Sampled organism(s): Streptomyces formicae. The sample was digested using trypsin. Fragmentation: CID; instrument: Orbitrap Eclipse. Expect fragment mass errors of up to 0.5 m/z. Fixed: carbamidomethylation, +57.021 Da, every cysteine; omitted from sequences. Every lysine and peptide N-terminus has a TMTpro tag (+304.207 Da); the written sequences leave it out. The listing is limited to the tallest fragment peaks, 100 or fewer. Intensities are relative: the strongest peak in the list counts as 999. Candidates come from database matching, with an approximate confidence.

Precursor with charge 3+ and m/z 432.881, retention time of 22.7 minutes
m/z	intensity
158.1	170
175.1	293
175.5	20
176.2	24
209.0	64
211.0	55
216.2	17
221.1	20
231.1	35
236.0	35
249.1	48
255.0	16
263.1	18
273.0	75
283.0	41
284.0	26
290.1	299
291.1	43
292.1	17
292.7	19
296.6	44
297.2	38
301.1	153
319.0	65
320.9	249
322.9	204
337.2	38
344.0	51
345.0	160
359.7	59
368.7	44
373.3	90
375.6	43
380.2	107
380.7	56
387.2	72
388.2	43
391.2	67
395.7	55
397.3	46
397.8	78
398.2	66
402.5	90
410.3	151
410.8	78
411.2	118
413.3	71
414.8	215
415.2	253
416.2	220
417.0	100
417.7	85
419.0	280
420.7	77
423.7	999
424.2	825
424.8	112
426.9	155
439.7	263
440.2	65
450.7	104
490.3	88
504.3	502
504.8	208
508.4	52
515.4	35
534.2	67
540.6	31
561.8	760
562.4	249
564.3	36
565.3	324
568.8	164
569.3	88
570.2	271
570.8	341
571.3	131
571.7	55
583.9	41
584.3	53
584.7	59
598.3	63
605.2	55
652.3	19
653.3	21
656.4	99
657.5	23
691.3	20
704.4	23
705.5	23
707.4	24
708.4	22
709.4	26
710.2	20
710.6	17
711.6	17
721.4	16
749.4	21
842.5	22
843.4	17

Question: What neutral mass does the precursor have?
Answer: With 1.00728 as the proton mass, (m/z − 1.00728) × 3 = 1295.621 Da.

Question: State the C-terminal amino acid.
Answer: The residue is arginine (R).

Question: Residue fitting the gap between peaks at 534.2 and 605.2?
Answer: Spacing 71.0 -> alanine (A), residue mass 71.0.

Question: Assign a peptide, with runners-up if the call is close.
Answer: RACADEDR (near certain)

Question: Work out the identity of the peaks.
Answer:
561.8: b7++
504.3: b6++ or a2
290.1: y2
175.1: y1
419.0: y3 or y7++
439.7: b5++
158.1: y1-NH3
426.9: parent-H2O+++
373.3: b4-H2O++
534.2: y4
605.2: y5

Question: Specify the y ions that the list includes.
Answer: y1, y2, y4 and y5.

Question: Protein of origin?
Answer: DUF306 domain-containing protein (KY5_3889c, A0A291QBP1), residues 109 to 116.